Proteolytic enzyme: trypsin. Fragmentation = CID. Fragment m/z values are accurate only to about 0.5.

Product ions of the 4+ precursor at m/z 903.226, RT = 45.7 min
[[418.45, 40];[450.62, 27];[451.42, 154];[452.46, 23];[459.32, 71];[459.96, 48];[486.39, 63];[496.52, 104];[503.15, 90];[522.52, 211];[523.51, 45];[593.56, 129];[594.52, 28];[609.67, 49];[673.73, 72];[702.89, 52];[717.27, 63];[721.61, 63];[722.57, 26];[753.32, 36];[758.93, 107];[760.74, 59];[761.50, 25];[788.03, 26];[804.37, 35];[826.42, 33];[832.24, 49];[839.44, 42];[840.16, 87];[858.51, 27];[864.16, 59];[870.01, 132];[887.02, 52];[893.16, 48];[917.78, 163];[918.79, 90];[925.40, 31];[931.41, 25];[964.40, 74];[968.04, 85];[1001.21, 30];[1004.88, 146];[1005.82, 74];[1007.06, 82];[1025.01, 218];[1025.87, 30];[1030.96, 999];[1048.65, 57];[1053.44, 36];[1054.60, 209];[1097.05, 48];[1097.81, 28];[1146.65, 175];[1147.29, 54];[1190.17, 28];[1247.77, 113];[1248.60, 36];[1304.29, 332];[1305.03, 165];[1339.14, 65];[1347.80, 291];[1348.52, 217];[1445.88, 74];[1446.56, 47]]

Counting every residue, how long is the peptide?
It contains 29 residues.

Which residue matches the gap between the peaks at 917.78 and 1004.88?
The interval measures 87.10 and matches serine (S), residue mass 87.03.

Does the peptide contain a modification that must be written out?
Yes, modified as follows: a TMTpro tag on the N-terminus and a TMTpro tag on K29.

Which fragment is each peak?
451.42 y1 | 522.52 y2 | 593.56 y3 | 721.61 y4 | 917.78 y6 | 1004.88 y7 | 503.15 y7 2+ | 496.52 b6 2+ | 609.67 b8 2+ | 452.46 y1 iso1 | 523.51 y2 iso1 | 594.52 y3 iso1 | 722.57 y4 iso1 | 918.79 y6 iso1 | 1005.82 y7 iso1

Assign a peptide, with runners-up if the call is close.
[TMTpro]-ARPSQFPEQSSSAQQNGSVSDISPVQAAK[TMTpro]
Conf.: almost certain, 99%
Could also be: none

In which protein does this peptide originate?
Kinesin-like protein KIF2A (KIF2A, O00139), residues 118 to 146.